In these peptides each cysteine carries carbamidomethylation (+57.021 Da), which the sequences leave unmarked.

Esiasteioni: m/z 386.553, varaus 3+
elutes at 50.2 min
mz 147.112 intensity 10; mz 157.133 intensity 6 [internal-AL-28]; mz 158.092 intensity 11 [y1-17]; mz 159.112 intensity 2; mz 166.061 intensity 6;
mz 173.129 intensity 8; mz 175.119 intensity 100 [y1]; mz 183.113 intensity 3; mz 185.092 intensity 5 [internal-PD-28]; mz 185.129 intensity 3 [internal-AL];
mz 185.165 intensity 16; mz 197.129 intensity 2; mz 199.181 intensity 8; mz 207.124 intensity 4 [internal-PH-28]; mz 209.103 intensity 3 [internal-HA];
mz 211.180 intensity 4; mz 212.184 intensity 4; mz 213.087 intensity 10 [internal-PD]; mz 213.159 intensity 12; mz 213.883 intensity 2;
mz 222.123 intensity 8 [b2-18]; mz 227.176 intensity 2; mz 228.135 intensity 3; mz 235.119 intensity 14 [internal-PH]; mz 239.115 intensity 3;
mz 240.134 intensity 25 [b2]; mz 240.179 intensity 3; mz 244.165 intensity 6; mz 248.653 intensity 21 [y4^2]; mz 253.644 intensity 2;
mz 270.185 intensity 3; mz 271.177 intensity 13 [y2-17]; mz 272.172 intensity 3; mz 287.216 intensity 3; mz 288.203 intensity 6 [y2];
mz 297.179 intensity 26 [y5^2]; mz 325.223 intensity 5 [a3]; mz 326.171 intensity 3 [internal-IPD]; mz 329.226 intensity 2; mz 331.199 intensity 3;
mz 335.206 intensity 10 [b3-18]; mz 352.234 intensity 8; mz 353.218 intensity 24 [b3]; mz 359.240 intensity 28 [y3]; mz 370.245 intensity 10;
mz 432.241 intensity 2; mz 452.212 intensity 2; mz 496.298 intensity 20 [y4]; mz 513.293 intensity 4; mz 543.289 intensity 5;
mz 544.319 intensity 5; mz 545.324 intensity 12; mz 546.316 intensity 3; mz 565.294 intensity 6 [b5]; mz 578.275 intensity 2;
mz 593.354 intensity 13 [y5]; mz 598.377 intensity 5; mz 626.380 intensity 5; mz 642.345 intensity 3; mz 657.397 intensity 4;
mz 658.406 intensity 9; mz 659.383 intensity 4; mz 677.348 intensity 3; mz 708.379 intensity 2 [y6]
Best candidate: [Glu->pyro-Glu]-EKIPDPHALR (leaning, 70%)
Measured neutral mass: 1156.637 Da

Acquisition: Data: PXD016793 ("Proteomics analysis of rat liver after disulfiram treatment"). Material from Rattus norvegicus was analysed. Conditions of this sample: strain: Sprague-Dawley; material: liver; treatment: none (standard diet alone); dose: 0 mg/kg body weight; medium: standard diet; time: 12 weeks. The digesting enzyme was trypsin. Spectra from Q Exactive, fragmentation method HCD.